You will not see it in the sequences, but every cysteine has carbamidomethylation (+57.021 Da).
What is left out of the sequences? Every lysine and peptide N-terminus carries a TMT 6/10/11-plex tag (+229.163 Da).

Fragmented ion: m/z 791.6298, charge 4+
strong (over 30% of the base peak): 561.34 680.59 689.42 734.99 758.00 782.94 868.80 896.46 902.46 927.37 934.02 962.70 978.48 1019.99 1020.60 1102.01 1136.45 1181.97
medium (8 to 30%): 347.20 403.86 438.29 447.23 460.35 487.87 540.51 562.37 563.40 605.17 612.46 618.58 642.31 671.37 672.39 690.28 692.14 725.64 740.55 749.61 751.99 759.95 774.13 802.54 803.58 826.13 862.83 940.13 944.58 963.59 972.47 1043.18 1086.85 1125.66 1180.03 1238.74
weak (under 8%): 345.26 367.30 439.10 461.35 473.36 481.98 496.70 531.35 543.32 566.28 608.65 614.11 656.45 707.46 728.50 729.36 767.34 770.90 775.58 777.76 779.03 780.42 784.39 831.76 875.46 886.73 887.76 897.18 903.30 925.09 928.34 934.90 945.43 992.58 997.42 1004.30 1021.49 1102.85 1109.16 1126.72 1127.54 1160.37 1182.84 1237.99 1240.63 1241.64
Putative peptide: HPDGVASVSFRDPEEADYCIQTLDGR (prob. 0.99)
Chemical formula: C132[13C]4H208N37[15N]O47S | Precursor error: +0.7 ppm | Matched intensity: 65% | Backbone bonds with an ion: 16 of 25 | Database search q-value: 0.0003 | Taxon: Homo sapiens | Stretches of unproven order: P2-A6, F10-R11, P13-A16, G25-R26
Matched peaks:
345.26 → y6^2+
347.20 → y3
367.30 → b1
403.86 → b6^2+
460.35 → y4
461.35 → y4 isotope
540.51 → b9^2+
543.32 → y5-18
561.34 → y5
562.37 → y5 isotope
563.40 → y9^2+
642.31 → b16^3+
671.37 → y6-18
672.39 → y6-17
680.59 → b17^3+
689.42 → y6
690.28 → y6 isotope
692.14 → b11^2+
707.46 → a5
734.99 → b18^3+
749.61 → b12^2+
758.00 → y19^3+
802.54 → y7
803.58 → y7 isotope
826.13 → b20^3+
868.80 → b21^3+
902.46 → b22^3+
940.13 → b23^3+
944.58 → y8-18
945.43 → y8-18 isotope
962.70 → b16^2+
978.48 → b24^3+
992.58 → b8
1019.99 → b17^2+
1043.18 → y17^2+
1086.85 → y18^2+
1102.01 → b18^2+
1125.66 → y9
1126.72 → y9 isotope
1136.45 → y19^2+
1180.03 → y20^2+
1181.97 → b19^2+
1240.63 → y10
1241.64 → y10 isotope

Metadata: The biological material was derived from Homo sapiens. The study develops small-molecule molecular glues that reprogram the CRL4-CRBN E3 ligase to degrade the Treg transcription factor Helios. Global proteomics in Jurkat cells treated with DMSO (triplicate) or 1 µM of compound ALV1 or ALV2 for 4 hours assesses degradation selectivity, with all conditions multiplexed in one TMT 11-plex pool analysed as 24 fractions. Conditions of this sample: run type: fraction series; strain: Jurkat; material: cells; health: T-cell acute lymphoblastic leukemia cell line; time: 4 hours; tmt channels: vehicle (DMSO) x3, ALV1 1 µM, ALV2 1 µM; fraction: 13. Proteolytic enzyme: trypsin. The instrument was Orbitrap Fusion Lumos, and the fragmentation method was CID. Low-resolution MS/MS; allow 0.5 m/z on fragment masses.